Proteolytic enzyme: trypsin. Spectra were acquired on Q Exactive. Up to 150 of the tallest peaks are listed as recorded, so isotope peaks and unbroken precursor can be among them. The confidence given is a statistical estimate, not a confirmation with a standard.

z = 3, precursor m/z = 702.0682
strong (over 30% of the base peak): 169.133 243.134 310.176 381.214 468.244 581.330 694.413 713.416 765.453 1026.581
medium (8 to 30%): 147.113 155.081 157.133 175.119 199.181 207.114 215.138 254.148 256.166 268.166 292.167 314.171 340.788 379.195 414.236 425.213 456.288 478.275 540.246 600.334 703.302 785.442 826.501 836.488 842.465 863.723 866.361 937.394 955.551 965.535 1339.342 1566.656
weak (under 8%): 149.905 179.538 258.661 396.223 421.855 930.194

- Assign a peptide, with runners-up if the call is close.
  GISKDVIIEAIEAALISAYK, probability 99%

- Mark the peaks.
  147.113 -> y1; 310.176 -> y2; 381.214 -> y3; 468.244 -> y4; 581.330 -> y5; 694.413 -> y6; 765.453 -> y7; 836.488 -> y8; 965.535 -> y9; 600.334 -> b6; 713.416 -> b7; 826.501 -> b8; 955.551 -> b9; 478.275 -> b9^2+; 1026.581 -> b10; 292.167 -> y2-H2O; 215.138 -> int IE-CO; 243.134 -> int IE; 256.166 -> int AAL; 314.171 -> int IEA

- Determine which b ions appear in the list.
  b6, b7, b8, b9 and b10.